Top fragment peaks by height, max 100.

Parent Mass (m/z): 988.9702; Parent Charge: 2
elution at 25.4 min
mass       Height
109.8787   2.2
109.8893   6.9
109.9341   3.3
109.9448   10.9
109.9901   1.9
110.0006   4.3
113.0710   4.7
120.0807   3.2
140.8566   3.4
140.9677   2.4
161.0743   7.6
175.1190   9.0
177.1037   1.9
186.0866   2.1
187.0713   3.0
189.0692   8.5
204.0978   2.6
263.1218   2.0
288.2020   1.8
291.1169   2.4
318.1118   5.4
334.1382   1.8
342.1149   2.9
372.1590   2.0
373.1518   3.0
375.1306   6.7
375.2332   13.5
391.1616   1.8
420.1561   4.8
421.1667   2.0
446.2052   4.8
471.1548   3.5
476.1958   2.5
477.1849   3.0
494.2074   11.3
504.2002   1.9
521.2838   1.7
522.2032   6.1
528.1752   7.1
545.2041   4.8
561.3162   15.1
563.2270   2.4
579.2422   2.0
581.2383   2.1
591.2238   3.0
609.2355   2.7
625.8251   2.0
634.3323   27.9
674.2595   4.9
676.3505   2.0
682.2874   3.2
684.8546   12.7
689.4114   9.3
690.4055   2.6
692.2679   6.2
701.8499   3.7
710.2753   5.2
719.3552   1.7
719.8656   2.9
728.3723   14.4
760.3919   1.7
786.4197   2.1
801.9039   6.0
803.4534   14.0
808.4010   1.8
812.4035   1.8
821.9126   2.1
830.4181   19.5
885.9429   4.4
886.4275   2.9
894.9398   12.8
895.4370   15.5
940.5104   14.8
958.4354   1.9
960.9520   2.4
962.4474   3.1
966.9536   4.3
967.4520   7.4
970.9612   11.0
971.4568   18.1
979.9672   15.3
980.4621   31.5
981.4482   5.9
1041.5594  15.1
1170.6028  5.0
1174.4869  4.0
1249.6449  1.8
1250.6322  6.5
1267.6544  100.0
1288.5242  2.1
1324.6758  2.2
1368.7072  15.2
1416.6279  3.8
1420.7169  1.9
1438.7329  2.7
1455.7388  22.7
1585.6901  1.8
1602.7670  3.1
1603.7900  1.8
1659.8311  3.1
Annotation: y_1 at 175.1190, y_2 at 288.2020, y_3 at 375.2332, y_4 at 561.3162, y_5 at 689.4114, y_6 at 803.4534, y_7 at 940.5104, y_8 at 1041.5594, y_8^2+ at 521.2838, y_9 at 1170.6028, y_10 at 1267.6544, y_10^2+ at 634.3323, y_11 at 1368.7072, y_11^2+ at 684.8546, y_12 at 1455.7388, y_12^2+ at 728.3723, y_13^2+ at 801.9039, y_14 at 1659.8311, y_14^2+ at 830.4181, y_15^2+ at 894.9398, b_2 at 189.0692, b_3 at 318.1118, b_4 at 375.1306, b_5 at 522.2032, b_6 at 609.2355, b_7 at 710.2753, b_11 at 1174.4869, b_12 at 1288.5242, b_13 at 1416.6279, y_6-NH3 at 786.4197, y_10-H2O at 1249.6449, y_10-NH3 at 1250.6322, y_10-NH3^2+ at 625.8251, y_11-NH3^2+ at 676.3505, y_12-NH3^2+ at 719.8656, y_14-NH3^2+ at 821.9126, y_15-H2O^2+ at 885.9429, y_15-NH3^2+ at 886.4275, b_6-H2O at 591.2238, b_7-H2O at 692.2679, b_14-NH3 at 1585.6901, a_2 at 161.0743, a_5 at 494.2074, a_6 at 581.2383, a_7 at 682.2874, precursor-H2O^2+ at 979.9672, precursor-NH3^2+ at 980.4621, EG internal at 187.0713, EGF internal at 334.1382, F immonium at 120.0807, y_15^2+ isotope at 895.4370
Peptide call: GMEGFSTPETHNKWSLR
Estimated probability: 99%
Molecular formula: C86H129N25O27S
Error: +2.4 ppm
Explained intensity: 74%
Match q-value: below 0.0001
Organism: Cellulophaga lytica
Measured neutral mass: 1975.926 Da
Residues whose order the peaks leave open: G1-M2

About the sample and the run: Species listed for the study: Cellulophaga lytica and Pseudosulfitobacter pseudonitzschiae. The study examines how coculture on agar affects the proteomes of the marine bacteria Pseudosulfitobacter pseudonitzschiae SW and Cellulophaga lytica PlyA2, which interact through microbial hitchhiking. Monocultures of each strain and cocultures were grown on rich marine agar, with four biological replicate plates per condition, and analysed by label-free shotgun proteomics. Sample conditions: material: cells from agar colonies; medium: RMAR agar (1.2% agar). Proteins were digested with trypsin. Spectra were acquired by HCD fragmentation; the instrument was Orbitrap Exploris 480.